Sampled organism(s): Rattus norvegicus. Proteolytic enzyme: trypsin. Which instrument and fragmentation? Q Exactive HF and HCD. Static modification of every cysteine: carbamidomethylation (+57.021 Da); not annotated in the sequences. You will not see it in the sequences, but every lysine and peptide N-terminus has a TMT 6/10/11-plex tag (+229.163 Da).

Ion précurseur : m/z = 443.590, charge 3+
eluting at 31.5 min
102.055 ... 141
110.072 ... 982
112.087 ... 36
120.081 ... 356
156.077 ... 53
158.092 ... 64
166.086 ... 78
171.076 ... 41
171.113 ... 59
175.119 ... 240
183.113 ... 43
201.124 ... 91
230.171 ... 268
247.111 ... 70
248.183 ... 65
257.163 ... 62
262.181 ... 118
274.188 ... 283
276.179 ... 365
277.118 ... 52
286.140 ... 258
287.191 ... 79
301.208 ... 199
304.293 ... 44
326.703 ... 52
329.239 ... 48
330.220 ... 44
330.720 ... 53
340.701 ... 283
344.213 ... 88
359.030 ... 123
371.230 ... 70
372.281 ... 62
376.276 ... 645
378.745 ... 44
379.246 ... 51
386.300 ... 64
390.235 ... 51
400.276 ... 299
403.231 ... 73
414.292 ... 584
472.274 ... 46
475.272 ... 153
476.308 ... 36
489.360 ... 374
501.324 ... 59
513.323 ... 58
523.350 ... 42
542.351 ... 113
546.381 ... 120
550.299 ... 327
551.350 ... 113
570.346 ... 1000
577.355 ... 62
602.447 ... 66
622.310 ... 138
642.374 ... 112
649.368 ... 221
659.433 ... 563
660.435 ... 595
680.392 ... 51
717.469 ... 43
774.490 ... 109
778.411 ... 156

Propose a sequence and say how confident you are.
AIHEVFEVR 99%

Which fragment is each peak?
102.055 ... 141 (imm(E))
110.072 ... 982 (imm(H))
112.087 ... 36 (imm(R-NH3))
120.081 ... 356 (imm(F))
156.077 ... 53 (none)
158.092 ... 64 (y1-NH3)
166.086 ... 78 (none)
171.076 ... 41 (none)
171.113 ... 59 (none)
175.119 ... 240 (y1)
183.113 ... 43 (none)
201.124 ... 91 (none)
230.171 ... 268 (cleaved tag)
247.111 ... 70 (none)
248.183 ... 65 (none)
257.163 ... 62 (y2-NH3)
262.181 ... 118 (none)
274.188 ... 283 (y2)
276.179 ... 365 (b3 2+)
277.118 ... 52 (internal FE)
286.140 ... 258 (none)
287.191 ... 79 (none)
301.208 ... 199 (b1)
304.293 ... 44 (none)
326.703 ... 52 (none)
329.239 ... 48 (none)
330.220 ... 44 (none)
330.720 ... 53 (none)
340.701 ... 283 (b4 2+)
344.213 ... 88 (none)
359.030 ... 123 (none)
371.230 ... 70 (none)
372.281 ... 62 (none)
376.276 ... 645 (none)
378.745 ... 44 (none)
379.246 ... 51 (none)
386.300 ... 64 (a2)
390.235 ... 51 (b5 2+)
400.276 ... 299 (none)
403.231 ... 73 (y3)
414.292 ... 584 (b2)
472.274 ... 46 (none)
475.272 ... 153 (none)
476.308 ... 36 (none)
489.360 ... 374 (none)
501.324 ... 59 (none)
513.323 ... 58 (none)
523.350 ... 42 (none)
542.351 ... 113 (none)
546.381 ... 120 (none)
550.299 ... 327 (y4)
551.350 ... 113 (b3)
570.346 ... 1000 (none)
577.355 ... 62 (none)
602.447 ... 66 (none)
622.310 ... 138 (none)
642.374 ... 112 (none)
649.368 ... 221 (y5)
659.433 ... 563 (none)
660.435 ... 595 (none)
680.392 ... 51 (b4)
717.469 ... 43 (none)
774.490 ... 109 (none)
778.411 ... 156 (y6)

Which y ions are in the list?
y1, y2, y3, y4, y5 and y6.

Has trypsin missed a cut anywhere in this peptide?
Missed cleavages: none.